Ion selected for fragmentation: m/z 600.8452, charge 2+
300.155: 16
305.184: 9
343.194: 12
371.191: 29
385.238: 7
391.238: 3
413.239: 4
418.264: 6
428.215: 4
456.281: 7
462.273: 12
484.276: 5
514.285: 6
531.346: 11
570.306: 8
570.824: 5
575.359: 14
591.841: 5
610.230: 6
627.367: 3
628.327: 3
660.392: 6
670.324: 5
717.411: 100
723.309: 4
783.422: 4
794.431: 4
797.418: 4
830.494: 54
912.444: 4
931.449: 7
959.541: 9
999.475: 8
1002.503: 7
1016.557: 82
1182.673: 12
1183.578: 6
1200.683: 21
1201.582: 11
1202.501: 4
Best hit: AIGEIGEIITGK - high
Modifications: none
Cleavages seen: 8 of 11
Measured neutral mass: 1199.676 Da
Peaks accounted for:
717.411	y7
1016.557	y10
830.494	y8
371.191	b4
1200.683	precursor
300.155	internal IGE
343.194	a4
531.346	y5
305.184	y3
959.541	y9
456.281	a5
660.392	y6
418.264	y4
591.841	precursor-H2O(2+)
484.276	b5
783.422	b8
413.239	internal IGEI

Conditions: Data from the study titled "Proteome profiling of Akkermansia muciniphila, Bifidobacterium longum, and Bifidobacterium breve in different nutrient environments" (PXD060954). This sample is of Akkermansia muciniphila ATCC BAA-835 origin. The sample: strain: ATCC BAA-835; treatment: monoculture; medium: BHI base medium; material: cell pellet; time: 24 h. The sample was digested using trypsin. These spectra were measured on timsTOF Pro.